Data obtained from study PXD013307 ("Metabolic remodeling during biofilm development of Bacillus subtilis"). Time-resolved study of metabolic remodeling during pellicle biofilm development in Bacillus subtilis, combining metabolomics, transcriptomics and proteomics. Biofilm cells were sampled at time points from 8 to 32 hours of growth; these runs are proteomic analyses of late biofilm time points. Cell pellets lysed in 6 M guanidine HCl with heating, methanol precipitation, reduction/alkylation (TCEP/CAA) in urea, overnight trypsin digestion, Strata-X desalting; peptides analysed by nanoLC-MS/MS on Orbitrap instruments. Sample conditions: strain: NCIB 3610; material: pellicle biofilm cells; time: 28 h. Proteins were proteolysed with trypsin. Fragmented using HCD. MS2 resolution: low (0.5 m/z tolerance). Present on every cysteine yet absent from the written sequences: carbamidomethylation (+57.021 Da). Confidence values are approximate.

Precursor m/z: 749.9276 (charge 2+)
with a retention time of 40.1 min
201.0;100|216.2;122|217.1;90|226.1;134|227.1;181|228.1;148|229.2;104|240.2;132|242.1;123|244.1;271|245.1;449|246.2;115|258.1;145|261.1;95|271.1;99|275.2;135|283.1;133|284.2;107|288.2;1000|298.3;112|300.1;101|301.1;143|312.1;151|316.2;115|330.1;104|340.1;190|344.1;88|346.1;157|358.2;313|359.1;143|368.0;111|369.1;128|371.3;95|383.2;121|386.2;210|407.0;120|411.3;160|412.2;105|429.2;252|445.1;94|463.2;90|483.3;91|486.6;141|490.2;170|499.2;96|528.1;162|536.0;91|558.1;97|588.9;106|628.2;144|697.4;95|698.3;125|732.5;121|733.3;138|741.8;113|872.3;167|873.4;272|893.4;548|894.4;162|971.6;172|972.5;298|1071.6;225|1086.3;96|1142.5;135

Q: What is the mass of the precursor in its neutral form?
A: Subtract 1.00728 from the m/z and multiply the result by 2: 1497.841 Da.

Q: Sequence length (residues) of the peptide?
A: 13 residues.

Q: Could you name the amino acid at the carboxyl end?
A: K = lysine.

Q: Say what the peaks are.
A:
- 227.1: b2-H2O
- 245.1: b2
- 275.2: y2
- 330.1: a3
- 340.1: b3-H2O
- 358.2: b3
- 371.3: y3-NH3
- 411.3: b4-H2O
- 429.2: b4
- 536.0: y9(2+)
- 628.2: y11(2+)
- 971.6: y8

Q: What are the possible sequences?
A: EDIAVVVQEQLKK
Probability correct: 0.99